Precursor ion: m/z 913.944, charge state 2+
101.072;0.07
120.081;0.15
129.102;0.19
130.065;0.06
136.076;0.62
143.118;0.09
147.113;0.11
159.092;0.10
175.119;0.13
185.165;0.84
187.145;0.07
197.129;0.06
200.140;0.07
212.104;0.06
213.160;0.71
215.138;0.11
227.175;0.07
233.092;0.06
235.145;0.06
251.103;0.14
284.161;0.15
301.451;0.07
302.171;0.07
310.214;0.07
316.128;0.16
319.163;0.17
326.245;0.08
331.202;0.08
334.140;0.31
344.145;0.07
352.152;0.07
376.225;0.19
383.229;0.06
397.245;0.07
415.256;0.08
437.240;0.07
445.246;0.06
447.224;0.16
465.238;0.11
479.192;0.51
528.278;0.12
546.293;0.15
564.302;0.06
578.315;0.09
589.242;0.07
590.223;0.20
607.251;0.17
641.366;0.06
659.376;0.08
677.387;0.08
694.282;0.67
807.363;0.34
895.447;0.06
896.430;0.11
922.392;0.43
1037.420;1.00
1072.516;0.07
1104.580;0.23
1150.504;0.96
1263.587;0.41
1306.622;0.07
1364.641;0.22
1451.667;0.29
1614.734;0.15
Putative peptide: LVYSTLIDDLSQC[Carbamidomethyl]D[Carbamidomethyl]K
How sure: 90%
PTMs: carbamidomethylation on C13 and carbamidomethylation on D14; Calculated mass: 1825.8768 Da; Bonds covered: 13 of 14; Residues whose order the peaks leave open: L1-V2
Fragment matches: 101.072 is imm. Q, 129.102 is y1-H2O+, 136.076 is imm. Y, 147.113 is y1+, 185.165 is a2+, 187.145 is internal TL-CO, 197.129 is internal TL-H2O, 213.160 is b2+, 215.138 is internal TL, 227.175 is internal LI, 233.092 is internal YS-H2O, 251.103 is internal YS, 284.161 is internal STL-H2O, 302.171 is internal STL, 319.163 is y2+, 334.140 is internal YST-H2O, 344.145 is internal IDD, 352.152 is internal YST, 376.225 is b3+, 415.256 is internal STLI, 445.246 is b4-H2O+, 465.238 is internal YSTL, 479.192 is y3+, 546.293 is b5-H2O+, 564.302 is b5+, 589.242 is y4-H2O+, 590.223 is y4-NH3+, 607.251 is y4+, 659.376 is b6-H2O+, 677.387 is b6+, 694.282 is y5+, 807.363 is y6+, 922.392 is y7+, 1037.420 is y8+, 1150.504 is y9+, 1263.587 is y10+, 1364.641 is y11+, 1451.667 is y12+, 1614.734 is y13+

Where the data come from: Source species: Equus caballus. Proteolytic enzyme: trypsin. MS instrument: Q Exactive HF | fragmentation: HCD.